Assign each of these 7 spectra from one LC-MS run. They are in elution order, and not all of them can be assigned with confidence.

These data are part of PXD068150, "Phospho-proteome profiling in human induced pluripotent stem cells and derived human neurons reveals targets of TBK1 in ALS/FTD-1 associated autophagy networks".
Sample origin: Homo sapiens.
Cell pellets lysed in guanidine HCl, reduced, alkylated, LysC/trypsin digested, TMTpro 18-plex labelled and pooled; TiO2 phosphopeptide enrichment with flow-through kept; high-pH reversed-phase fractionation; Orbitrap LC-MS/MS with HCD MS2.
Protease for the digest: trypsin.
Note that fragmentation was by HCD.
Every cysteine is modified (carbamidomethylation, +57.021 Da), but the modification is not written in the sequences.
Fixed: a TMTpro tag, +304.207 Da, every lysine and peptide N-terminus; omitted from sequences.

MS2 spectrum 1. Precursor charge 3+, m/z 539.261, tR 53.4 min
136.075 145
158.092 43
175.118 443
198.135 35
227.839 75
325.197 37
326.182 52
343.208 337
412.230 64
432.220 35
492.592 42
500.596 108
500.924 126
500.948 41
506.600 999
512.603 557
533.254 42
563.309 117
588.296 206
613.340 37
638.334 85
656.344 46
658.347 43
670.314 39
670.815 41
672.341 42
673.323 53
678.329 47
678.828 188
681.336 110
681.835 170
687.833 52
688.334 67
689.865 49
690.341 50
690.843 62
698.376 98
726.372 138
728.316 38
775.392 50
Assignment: GGSGYHSRS[Phospho]PAR (confidence 98%)
Interpreted peaks: 136.075 immonium Y, 158.092 y1-NH3, 175.118 y1, 325.197 y3-H2O, 326.182 y3-NH3, 343.208 y3, 412.230 y4-H3PO4, 432.220 b6²⁺, 506.600 precursor-H3PO4³⁺, 533.254 precursor-H2O³⁺, 563.309 b4, 588.296 b9-H3PO4²⁺, 672.341 b11-H3PO4²⁺, 698.376 a5, 726.372 b5

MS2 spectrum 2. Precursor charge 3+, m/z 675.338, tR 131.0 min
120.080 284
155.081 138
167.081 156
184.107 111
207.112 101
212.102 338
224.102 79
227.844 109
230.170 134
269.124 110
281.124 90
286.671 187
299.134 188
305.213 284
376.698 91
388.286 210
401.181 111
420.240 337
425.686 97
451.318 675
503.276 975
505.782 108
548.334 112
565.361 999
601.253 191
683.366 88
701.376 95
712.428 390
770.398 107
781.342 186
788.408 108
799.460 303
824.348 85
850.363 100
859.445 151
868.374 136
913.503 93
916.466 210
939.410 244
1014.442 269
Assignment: DT[Phospho]PTSAGPNSFNK (confidence 99%)
Interpreted peaks: 120.080 immonium F, 155.081 int. GP, 184.107 int. PN-CO, 212.102 int. PN, 269.124 int. GPN, 281.124 int. PNS-H2O, 299.134 int. PNS, 305.213 tag ion, 420.240 b1, 451.318 y1, 503.276 b2-H3PO4, 505.782 y6²⁺, 548.334 y2-NH3, 565.361 y2, 601.253 b2, 701.376 b4-H3PO4, 712.428 y3, 781.342 b4-H2O, 788.408 b5-H3PO4, 799.460 y4, 859.445 b6-H3PO4, 868.374 b5-H2O, 913.503 y5, 916.466 b7-H3PO4, 939.410 b6-H2O, 1014.442 b7

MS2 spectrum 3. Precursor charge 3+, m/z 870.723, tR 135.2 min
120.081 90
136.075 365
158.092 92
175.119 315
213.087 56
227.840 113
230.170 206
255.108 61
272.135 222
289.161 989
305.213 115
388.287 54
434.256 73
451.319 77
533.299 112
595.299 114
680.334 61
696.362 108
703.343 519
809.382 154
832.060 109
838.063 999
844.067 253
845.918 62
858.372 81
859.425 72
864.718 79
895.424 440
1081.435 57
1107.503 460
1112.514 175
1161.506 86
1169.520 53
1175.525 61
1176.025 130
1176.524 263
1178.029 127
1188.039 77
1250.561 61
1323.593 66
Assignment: NNYYSSRFS[Phospho]PDSQYIDNR (confidence 98%)
Interpreted peaks: 120.081 immonium F, 136.075 immonium Y, 158.092 y1-NH3, 175.119 y1, 213.087 int. PD, 272.135 y2-NH3, 289.161 y2, 305.213 tag ion, 533.299 b2, 595.299 b7²⁺, 680.334 y5, 696.362 b3, 703.343 b9-H3PO4²⁺, 809.382 b11-H3PO4²⁺, 838.063 precursor-H3PO4³⁺, 858.372 b11²⁺, 859.425 b4, 864.718 precursor-H2O³⁺, 895.424 y7, 1107.503 y9, 1112.514 b16-H3PO4²⁺, 1161.506 b16²⁺, 1176.524 y10-H3PO4, 1323.593 y11-H3PO4

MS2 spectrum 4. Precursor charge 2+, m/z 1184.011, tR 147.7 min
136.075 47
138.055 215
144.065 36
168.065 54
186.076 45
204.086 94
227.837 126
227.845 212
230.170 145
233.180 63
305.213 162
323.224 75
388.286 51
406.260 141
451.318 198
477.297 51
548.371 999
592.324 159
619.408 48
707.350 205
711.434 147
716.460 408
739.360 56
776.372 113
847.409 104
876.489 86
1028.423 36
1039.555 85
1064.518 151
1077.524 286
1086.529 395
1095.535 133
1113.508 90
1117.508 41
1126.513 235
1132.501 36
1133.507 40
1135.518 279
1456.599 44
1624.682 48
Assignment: TADDS[Phospho]AT[Phospho]SDYCPAPK (confidence 50%); or TADDS[Phospho]ATS[Phospho]DYCPAPK (confidence 45%)
Interpreted peaks for the leading candidate: 136.075 immonium Y, 305.213 tag ion, 406.260 b1, 451.318 y1, 477.297 b2, 548.371 y2, 592.324 b3, 619.408 y3, 707.350 b4, 716.460 y4, 776.372 b5-H3PO4, 847.409 b6-H3PO4, 876.489 y5, 1028.423 b7-H3PO4, 1039.555 y6

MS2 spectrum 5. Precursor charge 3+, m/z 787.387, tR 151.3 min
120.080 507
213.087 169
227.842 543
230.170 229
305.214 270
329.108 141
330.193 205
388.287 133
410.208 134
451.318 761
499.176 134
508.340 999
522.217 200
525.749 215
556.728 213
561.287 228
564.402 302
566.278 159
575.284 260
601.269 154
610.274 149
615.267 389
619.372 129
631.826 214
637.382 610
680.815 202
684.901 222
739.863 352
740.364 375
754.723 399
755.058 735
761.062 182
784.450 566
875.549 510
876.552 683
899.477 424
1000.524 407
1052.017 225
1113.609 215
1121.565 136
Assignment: RES[Phospho]CGSSVLTDFEGK (confidence 95%)
Interpreted peaks: 120.080 immonium F, 305.214 tag ion, 330.193 b3-H3PO4²⁺, 410.208 b4-H3PO4²⁺, 451.318 y1, 508.340 y2, 522.217 b6-H2O²⁺, 525.749 b7-H3PO4²⁺, 575.284 b8-H3PO4²⁺, 615.267 b8-H2O²⁺, 619.372 y3-H2O, 631.826 b9-H3PO4²⁺, 637.382 y3, 680.815 b9²⁺, 739.863 b11-H3PO4²⁺, 740.364 b11-H3PO4²⁺ 13C, 754.723 precursor-H3PO4³⁺, 755.058 precursor-H3PO4³⁺ 13C, 784.450 y4, 899.477 y5, 1000.524 y6, 1113.609 y7

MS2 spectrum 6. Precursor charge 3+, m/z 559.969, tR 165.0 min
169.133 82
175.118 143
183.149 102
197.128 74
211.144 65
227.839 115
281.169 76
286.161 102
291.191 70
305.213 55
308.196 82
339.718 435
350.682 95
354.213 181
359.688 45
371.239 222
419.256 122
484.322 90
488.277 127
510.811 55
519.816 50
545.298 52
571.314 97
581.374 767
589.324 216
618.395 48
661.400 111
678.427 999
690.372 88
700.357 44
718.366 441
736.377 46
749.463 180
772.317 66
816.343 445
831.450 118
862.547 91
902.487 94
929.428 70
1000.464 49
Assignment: NS[Phospho]TELAPPLPVR (confidence 90%); or NST[Phospho]ELAPPLPVR (confidence 10%)
Interpreted peaks for the leading candidate: 169.133 int. PV-CO, 175.118 y1, 183.149 int. PL-CO, 197.128 int. PV, 211.144 int. PL, 291.191 y5²⁺, 305.213 tag ion, 308.196 int. PPL, 339.718 y6²⁺, 354.213 y3-NH3, 371.239 y3, 419.256 b1, 484.322 y4, 488.277 b2-H3PO4, 581.374 y5, 589.324 b3-H3PO4, 661.400 y6-NH3, 678.427 y6, 718.366 b4-H3PO4, 749.463 y7, 816.343 b4, 831.450 b5-H3PO4, 862.547 y8, 902.487 b6-H3PO4, 929.428 b5, 1000.464 b6

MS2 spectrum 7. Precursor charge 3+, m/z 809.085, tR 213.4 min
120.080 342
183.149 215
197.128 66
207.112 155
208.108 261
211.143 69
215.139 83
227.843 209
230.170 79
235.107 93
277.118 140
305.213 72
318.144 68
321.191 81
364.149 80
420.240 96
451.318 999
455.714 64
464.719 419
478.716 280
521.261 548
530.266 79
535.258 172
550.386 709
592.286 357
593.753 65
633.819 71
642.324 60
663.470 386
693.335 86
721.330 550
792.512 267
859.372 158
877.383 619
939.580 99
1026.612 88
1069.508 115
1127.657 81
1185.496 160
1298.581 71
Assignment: DGDESS[Phospho]PILTSFELVK (confidence 80%); or DGDES[Phospho]SPILTSFELVK (confidence 15%)
Interpreted peaks for the leading candidate: 120.080 immonium F, 183.149 int. PI-CO, 197.128 int. LT-H2O, 207.112 int. SF-CO, 211.143 int. PI, 215.139 int. LT, 235.107 int. SF, 277.118 int. FE, 305.213 tag ion, 364.149 int. SFE, 420.240 b1, 451.318 y1, 550.386 y2, 592.286 b3, 663.470 y3, 693.335 a4, 721.330 b4, 792.512 y4, 877.383 b6-H3PO4, 939.580 y5, 1026.612 y6, 1127.657 y7, 1185.496 b8, 1298.581 b9